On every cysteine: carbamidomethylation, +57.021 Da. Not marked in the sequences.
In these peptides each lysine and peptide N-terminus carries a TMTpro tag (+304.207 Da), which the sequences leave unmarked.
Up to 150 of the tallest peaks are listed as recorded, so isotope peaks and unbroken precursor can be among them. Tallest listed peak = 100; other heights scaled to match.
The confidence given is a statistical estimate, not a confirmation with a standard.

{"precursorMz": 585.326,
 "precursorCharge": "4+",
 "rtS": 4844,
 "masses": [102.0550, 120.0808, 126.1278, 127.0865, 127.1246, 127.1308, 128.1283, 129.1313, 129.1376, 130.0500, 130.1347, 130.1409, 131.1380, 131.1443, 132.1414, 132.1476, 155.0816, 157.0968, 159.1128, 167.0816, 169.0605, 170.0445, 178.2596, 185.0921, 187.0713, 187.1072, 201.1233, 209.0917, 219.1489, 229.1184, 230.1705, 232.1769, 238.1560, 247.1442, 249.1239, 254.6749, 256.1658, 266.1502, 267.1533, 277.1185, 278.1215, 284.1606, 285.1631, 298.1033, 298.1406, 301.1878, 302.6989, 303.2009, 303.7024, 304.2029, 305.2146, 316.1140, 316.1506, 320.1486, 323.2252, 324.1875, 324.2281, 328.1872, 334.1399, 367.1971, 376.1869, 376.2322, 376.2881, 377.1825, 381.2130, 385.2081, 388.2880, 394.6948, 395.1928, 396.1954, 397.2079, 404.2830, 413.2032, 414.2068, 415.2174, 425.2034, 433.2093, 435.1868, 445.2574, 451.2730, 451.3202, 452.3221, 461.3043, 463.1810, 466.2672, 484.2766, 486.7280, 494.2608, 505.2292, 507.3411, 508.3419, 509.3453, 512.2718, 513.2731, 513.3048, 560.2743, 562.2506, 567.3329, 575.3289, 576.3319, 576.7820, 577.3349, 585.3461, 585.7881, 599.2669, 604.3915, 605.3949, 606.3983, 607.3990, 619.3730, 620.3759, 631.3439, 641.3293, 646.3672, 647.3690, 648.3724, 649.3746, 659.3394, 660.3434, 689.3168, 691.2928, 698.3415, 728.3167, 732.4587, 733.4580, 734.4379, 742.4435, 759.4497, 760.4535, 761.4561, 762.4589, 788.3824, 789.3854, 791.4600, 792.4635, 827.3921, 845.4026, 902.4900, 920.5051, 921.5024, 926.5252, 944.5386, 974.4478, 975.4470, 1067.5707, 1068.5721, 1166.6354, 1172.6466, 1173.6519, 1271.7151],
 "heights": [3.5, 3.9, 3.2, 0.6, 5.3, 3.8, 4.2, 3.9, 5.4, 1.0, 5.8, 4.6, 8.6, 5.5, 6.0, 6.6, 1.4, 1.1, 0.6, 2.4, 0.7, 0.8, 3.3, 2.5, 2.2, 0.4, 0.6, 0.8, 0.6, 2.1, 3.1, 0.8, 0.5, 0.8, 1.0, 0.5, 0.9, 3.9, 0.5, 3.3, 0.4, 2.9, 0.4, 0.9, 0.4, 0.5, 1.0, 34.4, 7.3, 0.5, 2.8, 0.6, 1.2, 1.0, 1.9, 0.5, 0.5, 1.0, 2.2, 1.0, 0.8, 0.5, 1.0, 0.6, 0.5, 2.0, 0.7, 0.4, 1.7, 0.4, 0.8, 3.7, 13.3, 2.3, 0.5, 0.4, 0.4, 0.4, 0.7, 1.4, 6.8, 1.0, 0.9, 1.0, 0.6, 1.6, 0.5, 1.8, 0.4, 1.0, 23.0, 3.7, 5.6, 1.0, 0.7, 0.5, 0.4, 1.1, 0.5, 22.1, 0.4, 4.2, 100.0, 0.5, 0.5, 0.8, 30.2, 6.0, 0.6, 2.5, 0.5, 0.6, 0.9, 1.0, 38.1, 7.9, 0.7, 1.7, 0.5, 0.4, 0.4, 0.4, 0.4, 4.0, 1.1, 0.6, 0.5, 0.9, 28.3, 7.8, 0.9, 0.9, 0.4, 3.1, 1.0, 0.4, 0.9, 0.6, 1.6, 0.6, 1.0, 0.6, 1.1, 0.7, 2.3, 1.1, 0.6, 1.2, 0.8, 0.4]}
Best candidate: VGDAIPSVEVFEGEPGK (99%)
Molecular formula: C93[13C]14H170N20[15N]4O33; Calculated monoisotopic mass: 2337.2713 Da; Share of listed intensity explained: 72%; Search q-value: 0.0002; Source protein: Peroxiredoxin-5, mitochondrial (Prdx5, P99029); Protein's organism: Mus musculus; Residues the ladder does not order: P6-S7, V8-E9
Explained peaks: b_4 (647.3690) | y_3++ (303.2009) | y_3 (605.3949) | b_5 (760.4535) | y_2 (508.3419) | b_3 (576.3319) | int. PSVE (413.2032) | tag reporter (131.1380) | b_4 M+1 (648.3724) | b_5 M+1 (761.4561) | y_3++ M+1 (303.7024) | y_1 (451.3202) | tag reporter (132.1476) | tag reporter (132.1414) | y_3 M+1 (606.3983) | tag reporter (130.1347) | int. PSVEV (512.2718) | tag reporter (131.1443) | tag reporter (129.1376) | tag reporter (127.1246) | tag reporter (130.1409) | tag reporter (128.1283) | b_3 M+1 (577.3349) | a_5 (732.4587) | imm(F) (120.0808) | tag reporter (129.1313) | int. PSV-H2O (266.1502) | tag reporter (127.1308) | b_1 (404.2830) | y_2 M+1 (509.3453) | imm(E) (102.0550) | int. FE (277.1185) | tag reporter (126.1278) | y_5 (791.4600) | int. PSV (284.1606) | cleaved tag (305.2146) | int. PS (185.0921) | a_4 (619.3730) | int. PS-H2O (167.0816) | y_7 (1067.5707) | int. PSVE M+1 (414.2068) | int. DA (187.0713) | int. FEG (334.1399) | int. VE (229.1184) | int. PSVEVF (659.3394) | y_6 (920.5051) | int. PG (155.0816) | int. SVE (316.1506) | b_9 (1172.6466) | y_7 M+1 (1068.5721) | int. PS-CO (157.0968) | a_5 M+1 (733.4580) | b_7-H2O (926.5252) | int. FE-CO (249.1239) | int. VEV (328.1872) | y_1 M+1 (452.3221) | int. PSVEV M+1 (513.2731) | int. FEGE (463.1810) | y_5 M+1 (792.4635) | a_1 (376.2881) | b_2 (461.3043) | int. EGE-H2O (298.1033) | b_5 M+2 (762.4589) | b_9 M+1 (1173.6519) | int. DAIP (397.2079) | int. VF (247.1442) | int. EVF (376.1869) | b_4 M+2 (649.3746) | int. SV-CO (159.1128) | y_4 (734.4379) | b_7 (944.5386) | int. VE-CO (201.1233) | y_6-H2O (902.4900) | int. VF-CO (219.1489) | int. EGE (316.1140) | y_6 M+1 (921.5024) | y_8 (1166.6354) | y_3 M+2 (607.3990) | int. PG-CO (127.0865) | y_3++ M+2 (304.2029) | int. PSVEVF M+1 (660.3434) | b_5-H2O (742.4435) | y_2++ (254.6749) | a_4 M+1 (620.3759) | int. PSV-H2O M+1 (267.1533) | int. SVEV (415.2174) | int. EVFE (505.2292) | int. PSV M+1 (285.1631) | int. FE M+1 (278.1215) | int. SVE-H2O (298.1406) | b_10 (1271.7151) | int. VFEG (433.2093) | int. SV (187.1072)

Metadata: organism=Mus musculus. Sample conditions: material: heart. Digestion: trypsin. Acquisition details: instrument Orbitrap Fusion Lumos, fragmentation HCD.